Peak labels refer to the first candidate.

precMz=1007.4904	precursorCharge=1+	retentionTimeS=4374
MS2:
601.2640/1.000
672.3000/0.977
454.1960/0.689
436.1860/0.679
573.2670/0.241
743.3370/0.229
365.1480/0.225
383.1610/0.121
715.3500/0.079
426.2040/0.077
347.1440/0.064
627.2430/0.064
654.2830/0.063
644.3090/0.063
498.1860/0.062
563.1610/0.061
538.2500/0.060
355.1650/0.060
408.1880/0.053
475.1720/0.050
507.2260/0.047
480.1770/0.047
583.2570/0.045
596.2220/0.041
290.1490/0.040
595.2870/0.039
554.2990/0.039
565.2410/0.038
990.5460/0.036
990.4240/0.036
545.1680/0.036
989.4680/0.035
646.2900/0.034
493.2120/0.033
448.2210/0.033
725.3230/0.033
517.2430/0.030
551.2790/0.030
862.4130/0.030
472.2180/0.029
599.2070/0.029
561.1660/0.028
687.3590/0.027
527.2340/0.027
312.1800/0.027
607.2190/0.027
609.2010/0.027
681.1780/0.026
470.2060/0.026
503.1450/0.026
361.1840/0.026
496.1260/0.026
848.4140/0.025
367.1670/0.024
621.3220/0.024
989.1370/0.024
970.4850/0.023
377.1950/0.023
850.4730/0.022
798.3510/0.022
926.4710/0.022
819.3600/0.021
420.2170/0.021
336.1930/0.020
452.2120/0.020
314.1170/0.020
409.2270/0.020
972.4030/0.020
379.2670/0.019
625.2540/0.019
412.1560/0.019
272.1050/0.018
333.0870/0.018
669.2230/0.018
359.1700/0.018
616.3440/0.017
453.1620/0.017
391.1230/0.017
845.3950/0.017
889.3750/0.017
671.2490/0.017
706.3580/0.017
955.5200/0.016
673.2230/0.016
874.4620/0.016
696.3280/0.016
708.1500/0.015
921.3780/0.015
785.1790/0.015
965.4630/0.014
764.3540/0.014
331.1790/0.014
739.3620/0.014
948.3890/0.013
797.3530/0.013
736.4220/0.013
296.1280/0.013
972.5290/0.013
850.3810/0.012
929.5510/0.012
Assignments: 336.19 y3; 554.30 y5; 296.13 b3; 383.16 b4; 454.20 b5; 601.26 b6; 672.30 b7; 743.34 b8; 436.19 b5-H2O; 583.26 b6-H2O; 654.28 b7-H2O; 725.32 b8-H2O; 355.17 a4; 426.20 a5; 573.27 a6; 644.31 a7; 715.35 a8; 989.47 precursor-H2O; 290.15 int. AFA; 361.18 int. AFAA
Candidate: [Gln->pyro-Glu]-QPSSAFAAFV [0.99]
Molecular formula: C48H66N10O14
Monoisotopic mass: 1006.4760 Da
Mass error: +7.1 ppm
Protein match: Complement C3 (C3, P01024)
Protein positions: 1061-1070
Neutral mass: 1006.483 Da
Residues the ladder does not order: Q1-S3, F9-V10

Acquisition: Sampled organism(s): Homo sapiens. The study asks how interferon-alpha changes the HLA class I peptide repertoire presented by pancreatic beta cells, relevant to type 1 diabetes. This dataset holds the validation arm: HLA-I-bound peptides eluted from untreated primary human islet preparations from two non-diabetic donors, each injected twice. The sample: material: pancreatic islets; clinical group: non-diabetic donor; treatment: none (untreated); extract: HLA class I-bound peptides (W6/32 immunoprecipitation). Protease: none. Recorded on timsTOF SCP.